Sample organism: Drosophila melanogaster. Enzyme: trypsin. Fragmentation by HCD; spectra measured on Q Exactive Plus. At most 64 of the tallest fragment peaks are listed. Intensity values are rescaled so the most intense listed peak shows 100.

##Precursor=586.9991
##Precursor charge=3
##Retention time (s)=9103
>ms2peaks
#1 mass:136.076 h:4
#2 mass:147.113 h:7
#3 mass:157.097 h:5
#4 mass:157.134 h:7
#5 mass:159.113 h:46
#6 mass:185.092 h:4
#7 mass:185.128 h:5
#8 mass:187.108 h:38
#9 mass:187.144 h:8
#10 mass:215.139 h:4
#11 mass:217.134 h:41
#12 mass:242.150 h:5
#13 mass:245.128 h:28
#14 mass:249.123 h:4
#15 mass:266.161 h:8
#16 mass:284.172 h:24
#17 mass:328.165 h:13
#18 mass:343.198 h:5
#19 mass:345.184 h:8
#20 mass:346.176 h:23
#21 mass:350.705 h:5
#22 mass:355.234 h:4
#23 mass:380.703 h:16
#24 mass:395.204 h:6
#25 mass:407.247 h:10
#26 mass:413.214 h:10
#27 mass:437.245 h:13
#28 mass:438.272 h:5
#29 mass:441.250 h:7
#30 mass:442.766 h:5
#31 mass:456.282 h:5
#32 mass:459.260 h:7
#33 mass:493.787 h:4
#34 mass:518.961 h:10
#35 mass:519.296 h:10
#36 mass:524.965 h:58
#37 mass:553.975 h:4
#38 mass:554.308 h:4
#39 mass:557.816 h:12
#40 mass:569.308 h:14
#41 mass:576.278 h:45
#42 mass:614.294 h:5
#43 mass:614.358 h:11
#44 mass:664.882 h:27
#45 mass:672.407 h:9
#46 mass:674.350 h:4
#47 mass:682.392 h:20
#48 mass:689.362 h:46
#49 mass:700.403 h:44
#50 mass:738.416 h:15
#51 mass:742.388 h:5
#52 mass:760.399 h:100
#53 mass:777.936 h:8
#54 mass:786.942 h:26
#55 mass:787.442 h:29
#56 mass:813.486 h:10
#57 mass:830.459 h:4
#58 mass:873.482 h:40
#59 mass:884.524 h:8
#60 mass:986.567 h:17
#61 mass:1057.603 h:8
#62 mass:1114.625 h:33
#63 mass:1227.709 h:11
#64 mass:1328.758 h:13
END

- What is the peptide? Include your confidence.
  VSPFTLGALIALYEHK
How sure: near certain, 99%
Not ruled out: none in contention

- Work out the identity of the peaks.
  136.076: imm. Y | 147.113: y1 | 157.097: internal-SP-CO | 157.134: internal-AL-CO | 159.113: a2 | 185.092: internal-SP | 185.128: internal-AL | 187.108: b2 | 187.144: internal-TL-CO | 215.139: internal-TL | 217.134: internal-PF-CO | 242.150: internal-LGA | 245.128: internal-PF | 249.123: internal-FT | 266.161: y2-H2O | 284.172: y2 | 328.165: internal-PFT-H2O | 343.198: internal-TLGA | 345.184: y5^2 | 346.176: internal-PFT | 355.234: internal-LGAL | 380.703: y6^2 | 395.204: y3-H2O | 413.214: y3 | 437.245: y7^2 | 459.260: internal-PFTL | 493.787: y8^2 | 524.965: y14^3 | 553.975: y15^3 | 554.308: y15^3 iso1 | 557.816: y10^2 | 576.278: y4 | 614.358: y11^2 | 664.882: y12^2 | 689.362: y5 | 738.416: y13^2 | 742.388: y6-H2O | 760.399: y6 | 777.936: y14-H2O^2 | 786.942: y14^2 | 787.442: y14^2 iso1 | 830.459: y15^2 | 873.482: y7 | 986.567: y8 | 1057.603: y9 | 1114.625: y10 | 1227.709: y11 | 1328.758: y12